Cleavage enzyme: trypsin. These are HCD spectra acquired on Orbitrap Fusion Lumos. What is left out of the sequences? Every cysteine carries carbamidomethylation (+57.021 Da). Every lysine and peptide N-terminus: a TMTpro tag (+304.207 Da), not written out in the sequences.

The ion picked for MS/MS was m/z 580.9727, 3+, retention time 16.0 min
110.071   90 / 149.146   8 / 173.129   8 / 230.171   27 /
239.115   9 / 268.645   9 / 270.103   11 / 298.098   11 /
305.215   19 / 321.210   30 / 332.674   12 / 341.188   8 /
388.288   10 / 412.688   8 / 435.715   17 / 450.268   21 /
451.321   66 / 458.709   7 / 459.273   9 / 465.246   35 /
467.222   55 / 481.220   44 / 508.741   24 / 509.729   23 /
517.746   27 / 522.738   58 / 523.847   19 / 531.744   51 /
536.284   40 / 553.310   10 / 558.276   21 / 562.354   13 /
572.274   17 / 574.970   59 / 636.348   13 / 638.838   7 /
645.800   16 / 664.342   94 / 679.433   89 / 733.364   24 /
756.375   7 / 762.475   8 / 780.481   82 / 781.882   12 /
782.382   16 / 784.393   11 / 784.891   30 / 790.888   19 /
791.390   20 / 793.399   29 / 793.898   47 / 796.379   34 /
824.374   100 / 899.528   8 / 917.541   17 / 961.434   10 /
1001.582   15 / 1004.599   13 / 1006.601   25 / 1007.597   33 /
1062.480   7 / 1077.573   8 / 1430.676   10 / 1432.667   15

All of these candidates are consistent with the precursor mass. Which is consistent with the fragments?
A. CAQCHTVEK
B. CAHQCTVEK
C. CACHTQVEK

A, CAQCHTVEK.

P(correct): 99%
Interpreted peaks: Imm-H (110.071) | internal-HT (239.115) | internal-CH-CO (270.103) | internal-CH (298.098) | cleaved tag (305.215) | y5-H2O++ (450.268) | y1 (451.321) | y5++ (459.273) | b1 (465.246) | internal-HTVE (467.222) | b5++ (481.220) | b6-H2O++ (522.738) | b6++ (531.744) | b2 (536.284) | y2-H2O (562.354) | b7-H2O++ (572.274) | precursor-H2O+++ (574.970) | a3 (636.348) | y8++ (638.838) | b8++ (645.800) | b3 (664.342) | y3 (679.433) | y4-H2O (762.475) | y4 (780.481) | a4 (796.379) | b4 (824.374) | y5-H2O (899.528) | y5 (917.541) | b5 (961.434) | b6 (1062.480) | y6 (1077.573)